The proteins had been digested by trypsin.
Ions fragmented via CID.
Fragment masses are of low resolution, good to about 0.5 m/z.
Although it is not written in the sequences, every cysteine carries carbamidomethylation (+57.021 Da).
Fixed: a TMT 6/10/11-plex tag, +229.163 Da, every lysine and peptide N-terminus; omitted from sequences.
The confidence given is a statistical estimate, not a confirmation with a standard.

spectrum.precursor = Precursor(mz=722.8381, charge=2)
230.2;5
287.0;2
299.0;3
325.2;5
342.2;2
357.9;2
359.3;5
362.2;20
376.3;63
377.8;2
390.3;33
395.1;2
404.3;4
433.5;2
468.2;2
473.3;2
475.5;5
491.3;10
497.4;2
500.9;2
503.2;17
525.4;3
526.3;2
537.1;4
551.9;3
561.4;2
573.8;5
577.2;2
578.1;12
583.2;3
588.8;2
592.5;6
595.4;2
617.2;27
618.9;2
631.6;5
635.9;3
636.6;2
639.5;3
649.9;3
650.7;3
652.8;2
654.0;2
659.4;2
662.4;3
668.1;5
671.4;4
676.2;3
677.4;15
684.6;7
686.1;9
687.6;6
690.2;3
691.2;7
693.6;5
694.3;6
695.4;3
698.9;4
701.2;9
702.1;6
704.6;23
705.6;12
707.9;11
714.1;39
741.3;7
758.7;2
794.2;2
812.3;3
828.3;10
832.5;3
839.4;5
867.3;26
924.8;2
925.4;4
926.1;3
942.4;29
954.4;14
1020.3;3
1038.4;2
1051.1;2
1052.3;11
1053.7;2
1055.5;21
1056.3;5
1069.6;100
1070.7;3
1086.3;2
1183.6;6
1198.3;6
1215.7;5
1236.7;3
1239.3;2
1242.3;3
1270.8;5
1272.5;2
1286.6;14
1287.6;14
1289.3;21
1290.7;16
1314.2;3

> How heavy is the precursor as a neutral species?
From (m/z − 1.00728) × 2 we get 1443.662 Da.

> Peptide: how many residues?
Length: 10 residues.

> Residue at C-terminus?
Arginine, R.

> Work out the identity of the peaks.
  362.2 a1
  376.3 y3
  390.3 b1
  473.3 y4-H2O
  491.3 y4
  503.2 b2
  578.1 y5
  617.2 b3
  704.6 b4
  705.6 b4 13C
  714.1 p-H2O++
  741.3 y6
  828.3 y7
  867.3 b5
  925.4 y8-NH3
  942.4 y8
  954.4 b6
  1038.4 y9-NH3
  1052.3 b7-NH3
  1055.5 y9
  1056.3 y9 13C
  1069.6 b7
  1070.7 b7 13C
  1183.6 b8
  1270.8 b9

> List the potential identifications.
CLNSYSDNSR - 99%